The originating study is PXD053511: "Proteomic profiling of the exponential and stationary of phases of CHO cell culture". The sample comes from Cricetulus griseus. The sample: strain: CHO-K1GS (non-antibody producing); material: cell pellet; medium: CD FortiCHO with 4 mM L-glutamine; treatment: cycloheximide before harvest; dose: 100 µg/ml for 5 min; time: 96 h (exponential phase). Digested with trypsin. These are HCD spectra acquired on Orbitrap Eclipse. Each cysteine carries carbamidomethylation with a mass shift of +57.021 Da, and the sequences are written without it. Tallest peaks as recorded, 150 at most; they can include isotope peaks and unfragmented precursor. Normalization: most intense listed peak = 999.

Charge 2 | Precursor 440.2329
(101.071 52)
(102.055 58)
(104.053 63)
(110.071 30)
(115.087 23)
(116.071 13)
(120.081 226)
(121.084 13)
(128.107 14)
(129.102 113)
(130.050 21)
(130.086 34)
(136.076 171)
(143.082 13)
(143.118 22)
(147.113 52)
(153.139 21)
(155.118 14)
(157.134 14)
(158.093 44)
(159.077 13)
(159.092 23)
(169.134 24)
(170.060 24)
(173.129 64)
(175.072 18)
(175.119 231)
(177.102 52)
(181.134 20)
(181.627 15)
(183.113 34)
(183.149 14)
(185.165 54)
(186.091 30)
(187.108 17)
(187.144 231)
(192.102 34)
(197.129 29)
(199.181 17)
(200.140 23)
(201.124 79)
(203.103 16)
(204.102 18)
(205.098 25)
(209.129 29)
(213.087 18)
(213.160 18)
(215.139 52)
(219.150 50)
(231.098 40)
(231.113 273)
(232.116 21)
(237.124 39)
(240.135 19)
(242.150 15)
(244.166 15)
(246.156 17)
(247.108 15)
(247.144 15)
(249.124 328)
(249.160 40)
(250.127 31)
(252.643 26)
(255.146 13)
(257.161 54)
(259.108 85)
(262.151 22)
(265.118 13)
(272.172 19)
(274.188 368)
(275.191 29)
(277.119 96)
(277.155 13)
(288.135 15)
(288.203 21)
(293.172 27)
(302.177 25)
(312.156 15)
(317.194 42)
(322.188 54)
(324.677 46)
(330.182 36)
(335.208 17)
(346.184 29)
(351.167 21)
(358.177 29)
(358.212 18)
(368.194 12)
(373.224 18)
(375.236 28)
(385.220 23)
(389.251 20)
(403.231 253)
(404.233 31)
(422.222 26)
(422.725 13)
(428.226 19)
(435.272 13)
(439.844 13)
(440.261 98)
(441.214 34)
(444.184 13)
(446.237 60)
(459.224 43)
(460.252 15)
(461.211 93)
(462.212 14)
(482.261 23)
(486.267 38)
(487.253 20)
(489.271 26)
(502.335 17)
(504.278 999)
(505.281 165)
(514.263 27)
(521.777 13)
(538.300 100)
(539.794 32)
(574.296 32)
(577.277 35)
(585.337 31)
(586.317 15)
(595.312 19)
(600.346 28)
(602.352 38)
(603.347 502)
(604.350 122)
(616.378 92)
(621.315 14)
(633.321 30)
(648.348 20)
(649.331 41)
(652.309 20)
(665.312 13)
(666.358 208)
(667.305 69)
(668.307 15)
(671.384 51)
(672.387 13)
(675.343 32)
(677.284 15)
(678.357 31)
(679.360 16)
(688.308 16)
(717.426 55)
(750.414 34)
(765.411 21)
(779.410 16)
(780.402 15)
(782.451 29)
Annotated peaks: [(175.119, "y1"), (274.188, "y2"), (403.231, "y3"), (504.278, "y4"), (252.643, "y4++"), (603.347, "y5"), (302.177, "y5++"), (750.414, "y6"), (277.119, "b2"), (158.093, "y1-NH3"), (257.161, "y2-NH3"), (385.220, "y3-H2O"), (486.267, "y4-H2O"), (487.253, "y4-NH3"), (585.337, "y5-H2O"), (586.317, "y5-NH3"), (293.172, "y5-H2O++"), (259.108, "b2-H2O"), (358.177, "b3-H2O"), (459.224, "b4-H2O"), (102.055, "a1"), (249.124, "a2"), (173.129, "int(VT-CO)"), (183.113, "int(VT-H2O)"), (201.124, "int(VT)"), (203.103, "int(TE-CO)"), (213.087, "int(TE-H2O)"), (219.150, "int(FV-CO)"), (231.098, "int(TE)"), (247.144, "int(FV)"), (120.081, "immonium F"), (121.084, "immonium F iso1"), (250.127, "a2 iso1"), (275.191, "y2 iso1"), (404.233, "y3 iso1"), (505.281, "y4 iso1"), (604.350, "y5 iso1")]
Leading candidate: EFVTEVR
Probability correct: 0.99
Modifications: none
Molecular formula: C39H62N10O13
Monoisotopic mass: 878.4498 Da
Mass error: +1.7 ppm
Backbone bonds with an ion: 6 of 6
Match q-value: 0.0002